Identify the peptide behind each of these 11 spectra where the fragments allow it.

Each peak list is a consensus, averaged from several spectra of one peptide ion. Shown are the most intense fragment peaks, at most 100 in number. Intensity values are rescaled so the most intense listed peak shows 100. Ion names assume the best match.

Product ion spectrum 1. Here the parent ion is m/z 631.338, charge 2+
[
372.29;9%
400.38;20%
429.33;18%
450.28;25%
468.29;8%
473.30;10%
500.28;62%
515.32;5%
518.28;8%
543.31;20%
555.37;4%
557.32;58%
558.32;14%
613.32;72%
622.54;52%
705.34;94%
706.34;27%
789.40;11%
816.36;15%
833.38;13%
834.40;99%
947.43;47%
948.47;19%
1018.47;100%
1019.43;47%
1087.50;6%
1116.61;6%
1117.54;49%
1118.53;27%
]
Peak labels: y6 = 705.34, y7 = 834.40, y8 = 947.43, y9 = 1018.47, b4 = 557.32, b9 = 1087.50, y7-H2O = 816.36, a3 = 400.38, precursor-H2O^2 = 622.54, b4 13C = 558.32, y6 13C = 706.34, y8 13C = 948.47, y9 13C = 1019.43
Sequence: [iTRAQ4plex]-VALEAC[Carbamidomethyl]VQ[Deamidated]AR
Posterior probability: 99%
Modified residues: an iTRAQ 4-plex tag on the N-terminus, carbamidomethylation on C6 and deamidation on Q8; Cleavages seen: 5 of 9

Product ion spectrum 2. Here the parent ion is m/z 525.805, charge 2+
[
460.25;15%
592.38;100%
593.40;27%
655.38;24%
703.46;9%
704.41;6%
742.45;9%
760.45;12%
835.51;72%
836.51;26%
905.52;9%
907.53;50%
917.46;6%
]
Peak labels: y4 = 592.38, y6 = 835.51, b6 = 760.45, y5-H2O = 703.46, b5-H2O = 655.38, b6-H2O = 742.45, y4 13C = 593.40, y6 13C = 836.51
Sequence: [iTRAQ4plex]-ANETISK[iTRAQ4plex]
Posterior probability: 98%
Modified residues: an iTRAQ 4-plex tag on the N-terminus and an iTRAQ 4-plex tag on K7; Cleavages seen: 3 of 6

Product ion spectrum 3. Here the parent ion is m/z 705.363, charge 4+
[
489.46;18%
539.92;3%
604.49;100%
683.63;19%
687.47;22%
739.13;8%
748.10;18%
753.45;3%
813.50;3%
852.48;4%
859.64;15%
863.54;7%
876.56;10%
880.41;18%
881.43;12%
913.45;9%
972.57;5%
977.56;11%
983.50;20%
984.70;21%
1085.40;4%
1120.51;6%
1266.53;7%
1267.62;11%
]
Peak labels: y5 = 876.56, y6 = 977.56, y6^2 = 489.46, y8^2 = 604.49, y17^2 = 1085.40, b7 = 983.50, b10-H2O = 1267.62, b12-H2O^2 = 748.10
Sequence: [iTRAQ4plex]-FEDNFDATSNLNVMVTPTDK[iTRAQ4plex]K[iTRAQ4plex]
Posterior probability: 90%
Modified residues: an iTRAQ 4-plex tag on the N-terminus, an iTRAQ 4-plex tag on K20 and an iTRAQ 4-plex tag on K21; Cleavages seen: 5 of 20

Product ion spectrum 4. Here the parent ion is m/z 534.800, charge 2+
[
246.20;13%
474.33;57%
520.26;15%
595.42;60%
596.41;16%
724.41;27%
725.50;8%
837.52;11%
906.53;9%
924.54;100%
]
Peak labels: y5 = 595.42, y6 = 724.41, b3 = 474.33, b6 = 837.52, a1 = 246.20, y5 13C = 596.41, y6 13C = 725.50
Sequence: [iTRAQ4plex]-EAELIHGR
Posterior probability: 90%
Modified residues: an iTRAQ 4-plex tag on the N-terminus; Cleavages seen: 3 of 7

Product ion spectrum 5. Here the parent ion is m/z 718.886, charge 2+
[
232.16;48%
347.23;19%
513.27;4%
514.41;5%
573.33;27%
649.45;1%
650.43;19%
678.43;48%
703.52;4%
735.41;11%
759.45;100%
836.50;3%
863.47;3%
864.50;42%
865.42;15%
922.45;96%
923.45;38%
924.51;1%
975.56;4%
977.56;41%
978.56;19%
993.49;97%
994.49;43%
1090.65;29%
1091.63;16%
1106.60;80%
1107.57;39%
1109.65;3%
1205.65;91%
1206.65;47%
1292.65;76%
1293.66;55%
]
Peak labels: y2 = 232.16, y3 = 347.23, y5 = 573.33, y7 = 759.45, y8 = 922.45, y9 = 993.49, y10 = 1106.60, b4 = 678.43, b5 = 735.41, b6 = 864.50, b7 = 977.56, b8 = 1090.65, b9 = 1205.65, y9-H2O = 975.56, a4 = 650.43, a6 = 836.50, b6 13C = 865.42, y8 13C = 923.45, b7 13C = 978.56, y9 13C = 994.49, b8 13C = 1091.63, y10 13C = 1107.57, b9 13C = 1206.65
Sequence: [iTRAQ4plex]-WLAYGEIIN[Deamidated]GR
Posterior probability: 99%
Modified residues: an iTRAQ 4-plex tag on the N-terminus and deamidation on N9; Cleavages seen: 9 of 10

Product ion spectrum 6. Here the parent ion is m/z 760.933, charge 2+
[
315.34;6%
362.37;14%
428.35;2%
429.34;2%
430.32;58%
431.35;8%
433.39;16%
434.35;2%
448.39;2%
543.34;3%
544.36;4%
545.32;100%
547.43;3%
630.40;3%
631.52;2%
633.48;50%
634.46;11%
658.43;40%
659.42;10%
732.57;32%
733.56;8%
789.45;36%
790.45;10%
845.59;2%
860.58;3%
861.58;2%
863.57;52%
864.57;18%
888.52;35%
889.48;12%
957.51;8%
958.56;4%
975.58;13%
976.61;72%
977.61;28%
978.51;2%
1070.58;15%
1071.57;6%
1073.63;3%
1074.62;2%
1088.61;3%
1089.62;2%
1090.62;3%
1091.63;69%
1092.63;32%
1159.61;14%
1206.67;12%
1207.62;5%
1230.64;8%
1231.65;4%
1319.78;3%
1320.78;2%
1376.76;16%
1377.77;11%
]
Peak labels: y2 = 362.37, y3 = 433.39, y5 = 633.48, y6 = 732.57, y7 = 863.57, y8 = 976.61, y9 = 1091.63, y10 = 1206.67, y11 = 1319.78, b2 = 315.34, b3 = 430.32, b4 = 545.32, b5 = 658.43, b6 = 789.45, b7 = 888.52, b8 = 975.58, b9 = 1088.61, b10 = 1159.61, b11 = 1230.64, y7-H2O = 845.59, y9-H2O = 1073.63, b8-H2O = 957.51, b9-H2O = 1070.58, a5 = 630.40, a7 = 860.58, b3 13C = 431.35, y3 13C = 434.35, y5 13C = 634.46, b5 13C = 659.42, y6 13C = 733.56, b6 13C = 790.45, y7 13C = 864.57, b7 13C = 889.48, y8 13C = 977.61, b9-H2O 13C = 1071.57, b9 13C = 1089.62, y9 13C = 1092.63, y10 13C = 1207.62, b11 13C = 1231.65, y11 13C = 1320.78
Sequence: [iTRAQ4plex]-GIDDIMVSLAAK[iTRAQ4plex]
Posterior probability: 99%
Modified residues: an iTRAQ 4-plex tag on the N-terminus and an iTRAQ 4-plex tag on K12; Cleavages seen: 11 of 11

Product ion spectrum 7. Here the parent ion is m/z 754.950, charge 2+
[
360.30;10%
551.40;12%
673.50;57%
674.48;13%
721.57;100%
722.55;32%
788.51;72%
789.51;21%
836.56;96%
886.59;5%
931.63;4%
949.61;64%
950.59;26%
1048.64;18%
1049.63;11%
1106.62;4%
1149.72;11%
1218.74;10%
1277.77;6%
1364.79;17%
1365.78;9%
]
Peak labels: y3 = 551.40, y5 = 721.57, y6 = 836.56, y7 = 949.61, y8 = 1048.64, y9 = 1149.72, y11 = 1277.77, b3 = 360.30, b6 = 673.50, b7 = 788.51, b11 = 1218.74, y7-H2O = 931.63, b6 13C = 674.48, y5 13C = 722.55, b7 13C = 789.51, y7 13C = 950.59, y8 13C = 1049.63
Sequence: [iTRAQ4plex]-SGATVIN[Deamidated]GLFLK[iTRAQ4plex]
Posterior probability: 99%
Modified residues: an iTRAQ 4-plex tag on the N-terminus, deamidation on N7 and an iTRAQ 4-plex tag on K12; Cleavages seen: 8 of 11

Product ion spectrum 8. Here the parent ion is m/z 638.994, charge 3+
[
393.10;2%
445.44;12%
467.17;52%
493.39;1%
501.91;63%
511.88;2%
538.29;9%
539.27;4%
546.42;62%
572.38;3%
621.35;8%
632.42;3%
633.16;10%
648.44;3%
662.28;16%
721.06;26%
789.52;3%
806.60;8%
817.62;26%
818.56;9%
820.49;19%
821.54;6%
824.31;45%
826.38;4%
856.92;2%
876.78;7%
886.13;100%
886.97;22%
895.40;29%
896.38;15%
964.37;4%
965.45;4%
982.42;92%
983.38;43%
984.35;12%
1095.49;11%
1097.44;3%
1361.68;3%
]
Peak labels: y7 = 824.31, y8 = 895.40, y9 = 982.42, y10 = 1095.49, y12 = 1361.68, y13^2 = 817.62, b4 = 820.49, b5^2 = 467.17, b7^2 = 546.42, b10^2 = 721.06, b12^2 = 806.60, y9-H2O = 964.37, b12^3 or b7-NH3^2 = 538.29, precursor-H2O^3 = 633.16, b4 13C = 821.54, y8 13C = 896.38, y9 13C = 983.38
Sequence: [iTRAQ4plex]-HK[iTRAQ4plex]EHISAYGEGNER
Posterior probability: 99%
Modified residues: an iTRAQ 4-plex tag on the N-terminus and an iTRAQ 4-plex tag on K2; Cleavages seen: 8 of 13

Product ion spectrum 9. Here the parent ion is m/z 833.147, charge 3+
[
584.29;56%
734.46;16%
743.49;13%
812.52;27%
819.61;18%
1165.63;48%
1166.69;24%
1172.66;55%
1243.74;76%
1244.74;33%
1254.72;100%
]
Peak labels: y6 = 734.46, y12 = 1254.72, b11 = 1172.66, b12 = 1243.74, b12 13C = 1244.74
Sequence: [iTRAQ4plex]-VFVGLPTTGGVAPAPAIAATEAK[iTRAQ4plex]A
Posterior probability: 60%
Other contenders: anything else, 40%

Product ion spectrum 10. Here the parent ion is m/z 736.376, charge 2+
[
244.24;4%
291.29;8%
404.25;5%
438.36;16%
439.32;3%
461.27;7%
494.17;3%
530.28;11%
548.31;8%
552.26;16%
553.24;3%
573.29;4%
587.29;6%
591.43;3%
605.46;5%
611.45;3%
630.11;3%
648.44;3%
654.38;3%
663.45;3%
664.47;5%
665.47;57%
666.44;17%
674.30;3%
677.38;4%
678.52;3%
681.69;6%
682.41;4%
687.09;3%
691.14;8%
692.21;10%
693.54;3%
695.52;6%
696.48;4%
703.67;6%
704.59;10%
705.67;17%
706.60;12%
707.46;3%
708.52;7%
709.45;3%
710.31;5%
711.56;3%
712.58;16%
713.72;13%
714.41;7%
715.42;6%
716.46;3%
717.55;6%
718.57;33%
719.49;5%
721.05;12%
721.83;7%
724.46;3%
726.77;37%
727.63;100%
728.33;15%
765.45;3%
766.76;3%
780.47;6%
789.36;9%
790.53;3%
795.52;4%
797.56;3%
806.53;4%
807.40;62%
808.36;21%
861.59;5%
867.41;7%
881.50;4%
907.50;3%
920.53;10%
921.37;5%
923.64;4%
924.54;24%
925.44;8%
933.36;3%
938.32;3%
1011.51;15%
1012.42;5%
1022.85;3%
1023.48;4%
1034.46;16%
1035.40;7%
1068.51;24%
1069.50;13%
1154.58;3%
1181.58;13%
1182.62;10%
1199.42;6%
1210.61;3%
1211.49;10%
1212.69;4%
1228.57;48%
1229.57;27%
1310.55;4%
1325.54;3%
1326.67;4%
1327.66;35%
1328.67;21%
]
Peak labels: y1 = 291.29, y2 = 438.36, y3 = 552.26, y4 = 665.47, y5 = 780.47, y6 = 867.41, y7 = 924.54, y8 = 1011.51, y9 = 1068.51, y10 = 1228.57, b1 = 244.24, b2 = 404.25, b3 = 461.27, b4 = 548.31, b6 = 692.21, b7 = 807.40, b8 = 920.53, b9 = 1034.46, b10 = 1181.58, y4-NH3 = 648.44, y7-NH3 = 907.50, y10-H2O = 1210.61, y10-NH3 = 1211.49, b4-H2O = 530.28, b5-H2O = 587.29, b6-H2O = 674.30, b7-H2O = 789.36, precursor-H2O^2 = 727.63, precursor-NH3^2 = 728.33, y2 13C = 439.32, y3 13C = 553.24, y4 13C = 666.44, b7-H2O 13C = 790.53, b7 13C = 808.36, b8 13C = 921.37, y7 13C = 925.44, y8 13C = 1012.42, b9 13C = 1035.40, y9 13C = 1069.50, b10 13C = 1182.62, y10 13C = 1229.57
Sequence: [iTRAQ4plex]-VC[Carbamidomethyl]GSGSDLNFK[iTRAQ4plex]
Posterior probability: 99%
Modified residues: an iTRAQ 4-plex tag on the N-terminus, carbamidomethylation on C2 and an iTRAQ 4-plex tag on K11; Cleavages seen: 10 of 10

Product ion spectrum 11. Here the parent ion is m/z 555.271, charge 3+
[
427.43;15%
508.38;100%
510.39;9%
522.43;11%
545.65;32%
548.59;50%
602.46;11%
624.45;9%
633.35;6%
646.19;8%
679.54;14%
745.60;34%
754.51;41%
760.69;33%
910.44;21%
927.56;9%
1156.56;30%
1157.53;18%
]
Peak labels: y4 = 508.38, y7^2 = 427.43, y8 = 910.44, b4 = 754.51, b8 = 1156.56, b11^2 = 745.60, b8 13C = 1157.53
Sequence: [iTRAQ4plex]-IWFYGDDDPVHR
Posterior probability: 90%
Modified residues: an iTRAQ 4-plex tag on the N-terminus; Cleavages seen: 4 of 11

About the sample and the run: The origin of the sample is Arabidopsis thaliana. Fragmentation by CID. Low-resolution MS/MS; allow 0.5 m/z on fragment masses.